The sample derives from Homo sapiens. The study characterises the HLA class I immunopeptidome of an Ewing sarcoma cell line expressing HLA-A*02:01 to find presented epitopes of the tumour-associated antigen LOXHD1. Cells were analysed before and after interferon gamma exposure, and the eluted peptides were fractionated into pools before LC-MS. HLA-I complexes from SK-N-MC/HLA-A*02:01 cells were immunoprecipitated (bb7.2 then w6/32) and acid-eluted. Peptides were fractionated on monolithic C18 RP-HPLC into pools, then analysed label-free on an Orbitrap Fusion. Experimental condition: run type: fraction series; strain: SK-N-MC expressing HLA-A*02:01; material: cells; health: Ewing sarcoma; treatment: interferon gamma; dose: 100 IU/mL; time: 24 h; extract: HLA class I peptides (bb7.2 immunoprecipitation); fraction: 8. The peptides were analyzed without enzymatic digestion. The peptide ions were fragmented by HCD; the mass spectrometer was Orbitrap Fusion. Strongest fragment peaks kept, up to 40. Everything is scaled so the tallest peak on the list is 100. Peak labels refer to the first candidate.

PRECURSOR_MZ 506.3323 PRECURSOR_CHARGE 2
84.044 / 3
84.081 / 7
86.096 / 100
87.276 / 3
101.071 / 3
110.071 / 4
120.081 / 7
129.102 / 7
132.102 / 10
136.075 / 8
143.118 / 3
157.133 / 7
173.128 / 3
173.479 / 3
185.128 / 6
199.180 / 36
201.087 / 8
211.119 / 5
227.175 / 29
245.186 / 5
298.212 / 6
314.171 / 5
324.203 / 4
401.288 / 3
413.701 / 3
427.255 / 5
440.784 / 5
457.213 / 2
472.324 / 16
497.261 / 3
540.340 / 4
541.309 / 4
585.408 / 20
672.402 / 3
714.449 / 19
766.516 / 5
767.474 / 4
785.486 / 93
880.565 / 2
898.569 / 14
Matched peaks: 132.102: y1 +L, 245.186: y2 +I, 401.288: y3 +R, 472.324: y4 +A, 585.408: y5 +I, 714.449: y6 +E, 785.486: y7 +A, 898.569: y8 +L, 227.175: b2 +IL, 298.212: b3 +A, 427.255: b4 +E, 540.340: b5 +I, 767.474: b7 +AR, 880.565: b8 +I, 440.784: b8++, 199.180: a2, 157.133: int(LA-CO), 185.128: int(LA), 201.087: int(AE), 314.171: int(LAE), 84.044: immonium E-H2O, 86.096: immonium L/I
Putative peptide: ILAEIARIL
Est. probability: 99%
Modifications: none
Calculated mass: 1010.6488 Da
Precursor mass error: +1.2 ppm
Intensity explained: 84%
Backbone bonds with an ion: 8 of 8
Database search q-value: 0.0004
Taxon: Homo sapiens
Precursor neutral mass: 1010.650 Da